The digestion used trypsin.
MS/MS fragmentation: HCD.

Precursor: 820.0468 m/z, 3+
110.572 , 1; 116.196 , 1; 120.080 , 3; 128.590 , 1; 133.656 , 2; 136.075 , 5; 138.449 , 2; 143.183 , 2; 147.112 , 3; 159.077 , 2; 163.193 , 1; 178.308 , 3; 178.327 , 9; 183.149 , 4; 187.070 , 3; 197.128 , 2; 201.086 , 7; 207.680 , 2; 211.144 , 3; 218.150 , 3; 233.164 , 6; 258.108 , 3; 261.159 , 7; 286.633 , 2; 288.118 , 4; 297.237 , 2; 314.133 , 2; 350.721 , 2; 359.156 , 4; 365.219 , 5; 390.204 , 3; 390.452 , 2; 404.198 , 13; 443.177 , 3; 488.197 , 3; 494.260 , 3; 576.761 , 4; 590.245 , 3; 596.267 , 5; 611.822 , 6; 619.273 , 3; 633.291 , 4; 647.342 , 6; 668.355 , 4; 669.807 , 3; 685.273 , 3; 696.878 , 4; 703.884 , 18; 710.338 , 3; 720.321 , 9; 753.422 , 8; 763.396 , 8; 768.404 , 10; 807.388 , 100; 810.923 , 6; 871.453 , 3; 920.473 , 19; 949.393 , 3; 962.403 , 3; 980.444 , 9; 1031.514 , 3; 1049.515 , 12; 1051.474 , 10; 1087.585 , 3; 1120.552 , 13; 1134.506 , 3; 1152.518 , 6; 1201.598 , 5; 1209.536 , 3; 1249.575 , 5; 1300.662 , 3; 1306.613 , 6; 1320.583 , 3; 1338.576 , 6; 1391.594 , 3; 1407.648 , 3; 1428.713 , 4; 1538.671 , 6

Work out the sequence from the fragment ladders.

Neutral precursor mass: 2457.119 Da, from m/z 820.0468 at charge 3+.

In the y series, reading runs from the C-terminus and begins at water plus a proton (19.018):
y1 147.112: +128.094 = K
y2 218.150: +71.038 = A
y3 365.219: +147.069 = F
y4 494.260: +129.041 = E
y6 710.338: +216.078 = a gap that fits D + T, or E + S (order open)
y7 807.388: +97.050 = P
y8 920.473: +113.085 = L/I
y9 1049.515: +129.042 = E
y10 1120.552: +71.037 = A
y11 1249.575: +129.023 = E
y12 1306.613: +57.038 = G
y13 1407.648: +101.035 = T
From the final y ion to the full peptide (MH+): 1050.48 = an unassigned stretch

b series from the N-terminal end, starting value H+ (1.007):
b2 261.159: +260.152 = a gap that fits F + L/I (order open)
b3 390.204: +129.045 = E
b5 633.291: +243.087 = a gap that fits D + Q, or E + N, or G + W (order open)
b6 720.321: +87.030 = S
b8 980.444: +260.123 = a gap that fits L/I + M(+15.99), or P + Y (order open)
b9 1051.474: +71.030 = A
b10 1152.518: +101.044 = T
b11 1209.536: +57.018 = G
b12 1338.576: +129.040 = E
b14 1538.671: +200.095 = a gap that fits A + E (order open)

Result: (260.152 Da)E(243.087 Da)S(260.123 Da)ATGEAELP(216.078 Da)EFAK, incomplete where a mass is shown. Any L could be I.

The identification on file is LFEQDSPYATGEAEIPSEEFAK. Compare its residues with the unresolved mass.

260.152 = LF (calculated 260.152)
243.087 = QD (calculated 243.086)
260.123 = PY (calculated 260.116)
216.078 = SE (calculated 216.075)
Peptide mass: 2457.122 Da (calculated).

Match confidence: 0.99
Labelled peaks:
m/z 120.080: imm(F)
m/z 136.075: imm(Y)
m/z 147.112: y1
m/z 159.077: int. TG
m/z 183.149: int. IP-CO
m/z 187.070: int. GE
m/z 201.086: int. EA
m/z 211.144: int. IP
m/z 218.150: y2
m/z 233.164: a2
m/z 258.108: int. EQ
m/z 261.159: b2
m/z 288.118: int. TGE
m/z 314.133: int. PSE
m/z 359.156: int. ATGE
m/z 365.219: y3
m/z 390.204: b3
m/z 404.198: y7++
m/z 443.177: int. PSEE
m/z 494.260: y4
m/z 590.245: int. PSEEF
m/z 619.273: int. PYATGE
m/z 633.291: b5
m/z 710.338: y6
m/z 720.321: b6
m/z 807.388: y7
m/z 920.473: y8
m/z 980.444: b8
m/z 1031.514: y9-H2O
m/z 1049.515: y9
m/z 1051.474: b9
m/z 1120.552: y10
m/z 1134.506: b10-H2O
m/z 1152.518: b10
m/z 1209.536: b11
m/z 1249.575: y11
m/z 1306.613: y12
m/z 1320.583: b12-H2O
m/z 1338.576: b12
m/z 1391.594: b13-H2O
m/z 1407.648: y13
m/z 1538.671: b14